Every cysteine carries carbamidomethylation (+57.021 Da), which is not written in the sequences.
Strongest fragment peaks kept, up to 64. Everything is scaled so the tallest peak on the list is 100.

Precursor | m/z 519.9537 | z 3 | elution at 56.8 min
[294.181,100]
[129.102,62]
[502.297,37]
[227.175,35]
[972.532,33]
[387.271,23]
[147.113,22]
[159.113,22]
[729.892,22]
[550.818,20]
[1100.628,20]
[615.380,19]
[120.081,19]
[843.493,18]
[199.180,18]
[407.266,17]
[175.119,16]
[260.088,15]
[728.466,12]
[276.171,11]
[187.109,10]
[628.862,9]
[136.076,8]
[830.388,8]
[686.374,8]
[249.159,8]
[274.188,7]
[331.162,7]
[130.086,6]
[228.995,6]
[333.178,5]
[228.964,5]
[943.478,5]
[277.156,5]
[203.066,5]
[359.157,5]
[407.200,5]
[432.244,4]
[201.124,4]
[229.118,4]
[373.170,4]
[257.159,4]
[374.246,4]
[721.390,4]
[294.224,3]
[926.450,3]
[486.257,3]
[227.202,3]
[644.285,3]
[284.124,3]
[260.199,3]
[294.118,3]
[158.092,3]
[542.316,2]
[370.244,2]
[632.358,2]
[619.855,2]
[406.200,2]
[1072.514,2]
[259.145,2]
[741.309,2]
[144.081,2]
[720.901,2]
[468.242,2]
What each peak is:
158.092 y1-NH3
159.113 a2
175.119 y1
187.109 b2
199.180 int LL-CO
201.124 int DL-CO
203.066 int SD
227.175 int LL
229.118 int DL
257.159 y2-NH3
260.088 int SDG
274.188 y2
284.124 b3-H2O
331.162 a4
359.157 b4
370.244 y3-NH3
373.170 int KED
387.271 y3
486.257 int KEDL
502.297 y4
550.818 y9^2
615.380 y5
619.855 y11-H2O^2
628.862 y11^2
686.374 y12^2
728.466 y6
729.892 y13^2
830.388 b8
843.493 y7
926.450 b9-NH3
943.478 b9
972.532 y8
1100.628 y9
Top hit: VSDGVKEDLLDLVR, 99%
Modifications: none
Precursor mass error: -1.1 ppm
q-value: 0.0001
Order not fixed by the main ion series: none

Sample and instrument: Conditions of this sample: organism: Metallosphaera javensis; material: whole cells; treatment: none (host monoculture). The peptides come from proteins digested with trypsin. Peptides were fragmented with HCD and the spectra were recorded on Orbitrap Exploris 480.